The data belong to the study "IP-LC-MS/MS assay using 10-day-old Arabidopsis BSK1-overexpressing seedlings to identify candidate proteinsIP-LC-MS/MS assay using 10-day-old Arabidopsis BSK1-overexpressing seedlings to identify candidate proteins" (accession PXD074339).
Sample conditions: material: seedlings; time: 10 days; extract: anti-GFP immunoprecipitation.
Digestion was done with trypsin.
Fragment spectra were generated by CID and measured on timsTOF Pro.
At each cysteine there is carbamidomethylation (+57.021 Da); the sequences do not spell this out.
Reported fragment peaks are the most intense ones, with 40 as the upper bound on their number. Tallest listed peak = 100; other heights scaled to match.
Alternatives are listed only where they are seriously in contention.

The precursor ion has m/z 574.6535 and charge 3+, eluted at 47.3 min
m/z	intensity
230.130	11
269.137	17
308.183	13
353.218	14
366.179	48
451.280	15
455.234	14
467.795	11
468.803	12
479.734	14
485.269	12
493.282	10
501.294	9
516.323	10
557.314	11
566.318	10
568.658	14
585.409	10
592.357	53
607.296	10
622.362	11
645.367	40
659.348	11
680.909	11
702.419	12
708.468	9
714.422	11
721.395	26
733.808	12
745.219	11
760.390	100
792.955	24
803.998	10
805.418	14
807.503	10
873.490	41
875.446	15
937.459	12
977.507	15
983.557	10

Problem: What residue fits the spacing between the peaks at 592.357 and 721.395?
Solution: gap=129.038; residue=glutamate (E); residue mass=129.043

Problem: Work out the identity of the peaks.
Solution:
- 516.323: y4
- 645.367: y5
- 760.390: y6
- 873.490: y7
- 501.294: y8^2+
- 622.362: y10^2+
- 792.955: y13^2+
- 366.179: b3
- 592.357: b5
- 721.395: b6
- 983.557: y8-H2O
- 659.348: b11-H2O^2+
- 568.658: precursor-H2O^3+
- 485.269: internal-EIIE

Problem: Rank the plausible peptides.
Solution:
#1 HVEIIEKIDEELVR - secure, 99%